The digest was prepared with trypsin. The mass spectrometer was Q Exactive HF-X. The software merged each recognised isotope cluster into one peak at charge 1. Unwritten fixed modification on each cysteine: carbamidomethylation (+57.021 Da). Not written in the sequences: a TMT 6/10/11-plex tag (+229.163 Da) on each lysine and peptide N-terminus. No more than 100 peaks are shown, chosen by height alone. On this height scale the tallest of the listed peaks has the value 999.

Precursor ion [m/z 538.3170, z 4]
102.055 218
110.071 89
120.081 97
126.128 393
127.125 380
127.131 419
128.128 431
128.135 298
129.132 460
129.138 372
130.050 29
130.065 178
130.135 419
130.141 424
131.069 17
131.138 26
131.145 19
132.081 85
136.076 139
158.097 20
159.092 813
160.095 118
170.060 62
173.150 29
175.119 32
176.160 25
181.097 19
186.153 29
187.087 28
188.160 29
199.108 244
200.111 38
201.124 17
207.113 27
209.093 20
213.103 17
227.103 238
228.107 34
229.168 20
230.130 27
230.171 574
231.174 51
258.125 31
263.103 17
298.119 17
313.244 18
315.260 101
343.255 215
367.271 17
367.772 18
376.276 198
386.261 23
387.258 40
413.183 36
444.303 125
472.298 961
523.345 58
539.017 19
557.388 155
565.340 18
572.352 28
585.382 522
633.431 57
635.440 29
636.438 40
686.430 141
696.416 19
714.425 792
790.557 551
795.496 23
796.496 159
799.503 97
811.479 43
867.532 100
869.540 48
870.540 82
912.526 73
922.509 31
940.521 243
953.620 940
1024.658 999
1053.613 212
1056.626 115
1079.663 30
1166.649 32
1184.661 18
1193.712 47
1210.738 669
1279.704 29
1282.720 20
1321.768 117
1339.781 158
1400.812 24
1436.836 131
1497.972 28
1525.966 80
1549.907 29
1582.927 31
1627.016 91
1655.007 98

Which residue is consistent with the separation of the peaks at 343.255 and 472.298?
That is a gap of 129.043, so it matches glutamate (E) (residue mass 129.043).

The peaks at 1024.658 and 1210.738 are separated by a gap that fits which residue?
The gap amounts to 186.080; the matching residue is tryptophan (W) at residue mass 186.079.

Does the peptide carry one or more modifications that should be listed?
No, none to report.

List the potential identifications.
LEIEPEWAYGKK
Reliability: 0.99

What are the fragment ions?
E immonium at 102.055, reporter at 126.128, reporter at 127.125, reporter at 127.131, reporter at 128.128, reporter at 128.135, reporter at 129.132, reporter at 129.138, reporter at 130.135, reporter at 130.141, reporter at 131.138, reporter at 131.145, Y immonium at 136.076, W immonium at 159.092, W immonium iso1 at 160.095, int EP-CO at 199.108, int EP-CO iso1 at 200.111, int EP-H2O at 209.093, int EP at 227.103, int EP iso1 at 228.107, int WA-CO at 230.130, intact tag at 230.171, intact tag iso1 at 231.174, int WA at 258.125, a1+ at 315.260, b1+ at 343.255, y2++ at 367.271, y1+ at 376.276, int PEW at 413.183, a2+ at 444.303, b2+ at 472.298, a3+ at 557.388, b3+ at 585.382, a4+ at 686.430, b4-H2O+ at 696.416, b4+ at 714.425, y3+ at 790.557, b5+ at 811.479, a6+ at 912.526, b6-H2O+ at 922.509, b6+ at 940.521, y4+ at 953.620, y5+ at 1024.658, y6-NH3+ at 1193.712, y6+ at 1210.738, y7-H2O+ at 1321.768, y7+ at 1339.781, y8+ at 1436.836

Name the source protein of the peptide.
Peptidyl-prolyl cis-trans isomerase FKBP3 (FKBP3, Q00688), residues 190 to 201.

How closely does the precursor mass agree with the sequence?
-0.1 ppm, based on a calculated m/z of 538.3171.